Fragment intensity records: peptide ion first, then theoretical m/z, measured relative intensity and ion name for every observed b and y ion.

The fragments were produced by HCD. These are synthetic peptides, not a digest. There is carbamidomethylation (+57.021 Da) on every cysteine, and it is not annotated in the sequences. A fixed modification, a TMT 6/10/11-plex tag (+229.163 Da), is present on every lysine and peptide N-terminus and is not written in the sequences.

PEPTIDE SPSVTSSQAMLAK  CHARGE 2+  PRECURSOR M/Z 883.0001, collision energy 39
317.202 100 b1
376.276 77 y1
414.255 2 b2
447.313 60 y2
501.287 32 b3
560.397 40 y3
600.355 33 b4
691.437 34 y4
701.403 21 b5
724.903 8 y12(2+)
762.474 35 y5
788.435 14 b6
875.467 13 b7
890.533 13 y6
977.565 19 y7
1003.526 24 b8
1064.597 18 y8
1074.563 21 b9
1165.645 25 y9
1205.603 19 b10
1264.713 6 y10
1318.687 12 b11
1351.745 4 y11
1389.724 8 b12
1448.798 27 y12

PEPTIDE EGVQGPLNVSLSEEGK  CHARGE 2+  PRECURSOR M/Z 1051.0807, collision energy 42
359.213 58 b1
376.276 14 y1
416.234 100 b2
433.297 31 y2
515.303 50 b3
562.340 11 y3
643.361 38 b4
691.382 4 y4
700.383 26 b5
701.393 18 y11(2+)
778.414 10 y5
797.435 2 b6
891.498 3 y6
910.520 5 b7
978.531 6 y7
1024.562 8 b8
1077.599 1 y8
1123.631 1 b9

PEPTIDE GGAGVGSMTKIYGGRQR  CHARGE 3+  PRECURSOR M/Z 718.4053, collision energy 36
175.119 57 y1
230.143 6 y3(2+)
287.192 12 b1
303.178 14 y2
344.213 14 b2
415.250 16 b3
425.238 6 y7(2+)
459.279 4 y3
472.272 18 b4
571.340 22 b5
573.322 8 y5
603.867 10 y8(2+)
628.362 14 b6
652.873 59 b10(2+)
654.391 10 y9(2+)
709.416 29 b11(2+)
715.394 16 b7
719.911 4 y10(2+)
736.385 12 y6
763.427 6 y11(2+)
790.947 18 b12(2+)
791.938 16 y12(2+)
819.458 10 b13(2+)
846.434 8 b8
847.969 10 b14(2+)
849.469 8 y7
869.983 8 y14(2+)
905.501 10 y15(2+)
926.019 16 b15(2+)
934.012 12 y16(2+)
990.048 100 b16(2+)

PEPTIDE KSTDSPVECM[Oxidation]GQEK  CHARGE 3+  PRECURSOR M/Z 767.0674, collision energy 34
337.734 2 b2(2+)
376.276 26 y1
419.221 2 y5(2+)
445.771 100 b4(2+)
489.287 26 b5(2+)
499.236 7 y6(2+)
505.318 22 y2
537.813 11 b6(2+)
587.348 39 b7(2+)
633.377 9 y3
651.869 52 b8(2+)
661.818 9 y9(2+)
690.398 37 y4
731.884 28 b9(2+)
805.402 9 b10(2+)
833.913 4 b11(2+)
837.434 7 y5
890.535 11 b4
897.942 2 b12(2+)
962.463 2 b13(2+)
977.567 7 b5
997.464 7 y6
1126.507 4 y7
1173.688 4 b7
1302.731 4 b8
1409.660 2 y10

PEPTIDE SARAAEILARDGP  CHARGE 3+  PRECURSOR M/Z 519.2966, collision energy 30
116.071 44 y1
173.092 30 y2
272.674 58 b3(2+)
288.119 7 y3
308.192 12 b4(2+)
314.674 7 y6(2+)
343.711 14 b5(2+)
371.216 7 y7(2+)
408.232 100 b6(2+)
444.220 9 y4
464.774 40 b7(2+)
515.257 63 y5
521.316 81 b8(2+)
556.835 47 b9(2+)
628.341 84 y6
741.425 60 y7
870.468 16 y8
941.505 9 y9
1012.542 19 y10

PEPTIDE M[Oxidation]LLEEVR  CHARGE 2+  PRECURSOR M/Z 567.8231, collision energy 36
175.119 37 y1
274.187 100 y2
377.206 4 b1
403.230 12 y3
490.290 5 b2
532.273 4 y4
603.374 5 b3
645.357 6 y5
732.416 9 b4
758.441 14 y6
861.459 13 b5
960.527 3 b6

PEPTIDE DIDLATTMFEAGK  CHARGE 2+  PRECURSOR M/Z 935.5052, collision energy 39
345.197 50 b1
376.276 27 y1
433.297 29 y2
458.281 14 b2
504.334 29 y3
573.308 100 b3
633.377 18 y4
686.392 31 b4
757.429 26 b5
780.445 19 y5
858.477 13 b6
911.486 13 y6
959.525 12 b7
1012.534 14 y7
1090.565 5 b8
1113.581 12 y8
1184.618 12 y9
1237.634 4 b9
1297.702 10 y10
1366.676 9 b10
1412.729 4 y11
1437.713 3 b11

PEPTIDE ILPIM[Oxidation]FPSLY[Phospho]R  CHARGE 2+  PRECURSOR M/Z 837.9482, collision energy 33
175.119 14 y1
343.254 76 b1
418.149 3 y2
456.338 100 b2
531.233 2 y3
553.391 3 b3
610.283 4 y9(2+)
618.265 2 y4
666.475 13 b4
666.825 4 y10(2+)
715.317 20 y5
813.511 9 b5
862.386 10 y6
960.579 8 b6
1009.421 4 y7
1219.558 28 y9
1257.748 1 b9
1332.642 10 y10
1500.777 2 b10

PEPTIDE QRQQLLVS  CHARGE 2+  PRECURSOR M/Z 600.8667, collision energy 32
205.118 7 y2
318.202 1 y3
358.229 2 b1
385.727 8 b4(2+)
442.269 29 b5(2+)
498.811 100 b6(2+)
514.330 2 b2
548.345 99 b7(2+)
770.447 2 b4
843.505 1 y7
883.531 5 b5
996.615 9 b6